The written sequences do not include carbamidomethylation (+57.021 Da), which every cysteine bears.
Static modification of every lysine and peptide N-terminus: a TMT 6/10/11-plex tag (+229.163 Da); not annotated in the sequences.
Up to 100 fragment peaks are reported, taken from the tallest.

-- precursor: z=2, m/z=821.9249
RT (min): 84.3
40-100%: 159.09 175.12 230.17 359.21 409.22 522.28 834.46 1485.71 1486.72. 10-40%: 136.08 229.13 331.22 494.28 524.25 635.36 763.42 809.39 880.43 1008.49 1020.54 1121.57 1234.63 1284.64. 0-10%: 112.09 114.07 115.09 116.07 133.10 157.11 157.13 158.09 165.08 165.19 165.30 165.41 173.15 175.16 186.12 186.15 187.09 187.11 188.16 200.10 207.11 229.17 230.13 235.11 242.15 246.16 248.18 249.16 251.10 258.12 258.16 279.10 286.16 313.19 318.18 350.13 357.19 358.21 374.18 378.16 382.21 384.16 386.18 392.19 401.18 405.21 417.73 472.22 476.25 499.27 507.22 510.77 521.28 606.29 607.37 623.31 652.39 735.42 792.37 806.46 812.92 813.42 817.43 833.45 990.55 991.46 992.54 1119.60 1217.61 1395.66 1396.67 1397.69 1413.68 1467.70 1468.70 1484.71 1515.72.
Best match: EYLQAWVDYAR
Confidence: confident
Other candidates: none close
Modified residues: only the fixed ones; Theoretical neutral mass: 1641.8354 Da; Precursor error: -0.1 ppm; Explained intensity: 79%; Bond coverage: 10 of 10; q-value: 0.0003; Precursor neutral mass: 1641.835 Da
What each peak is:
m/z 409.22: y3
m/z 175.12: y1
m/z 359.21: b1
m/z 230.17: intact tag
m/z 834.46: b5
m/z 522.28: b2
m/z 159.09: immonium W
m/z 763.42: b4
m/z 635.36: b3
m/z 136.08: immonium Y
m/z 331.22: a1
m/z 1234.63: b8
m/z 1284.64: y10
m/z 229.13: y2-NH3
m/z 880.43: y7
m/z 1008.49: y8
m/z 1121.57: y9
m/z 494.28: a2
m/z 1020.54: b6
m/z 809.39: y6
m/z 524.25: y4
m/z 392.19: y3-NH3
m/z 158.09: y1-NH3
m/z 246.16: y2
m/z 507.22: y4-NH3
m/z 607.37: a3
m/z 258.12: internal AW
m/z 235.11: internal YA
m/z 735.42: a4
m/z 401.18: internal WVD
m/z 251.10: internal DY-CO
m/z 623.31: y5
m/z 992.54: a6
m/z 813.42: precursor-NH3^2
m/z 279.10: internal DY
m/z 112.09: immonium R-NH3
m/z 1119.60: b7
m/z 812.92: precursor-H2O^2
m/z 207.11: internal YA-CO
m/z 258.16: internal WV-CO
m/z 472.22: internal AWVD
m/z 806.46: a5
m/z 313.19: internal LQA
m/z 350.13: internal DYA
m/z 991.46: y8-NH3
m/z 405.21: internal YLQ
m/z 1397.69: b9
m/z 200.10: internal QA
m/z 386.18: internal QAW
m/z 476.25: internal YLQA
m/z 606.29: y5-NH3
m/z 242.15: internal LQ
m/z 286.16: internal WV
m/z 378.16: internal VDY
m/z 230.13: internal AW-CO
m/z 792.37: y6-NH3
m/z 357.19: internal AWV
m/z 1217.61: b8-NH3
m/z 817.43: b5-NH3
m/z 157.11: y1-H2O
m/z 499.27: internal LQAW

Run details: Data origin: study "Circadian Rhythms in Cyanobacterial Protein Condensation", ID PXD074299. Biological source: Synechococcus elongatus PCC 7942 = FACHB-805. Recorded for this sample: strain: PCC 7942; time: dawn; extract: insoluble pellet fraction. Protease used: trypsin. The peptide ions were fragmented by HCD; the mass spectrometer was Orbitrap Fusion Lumos.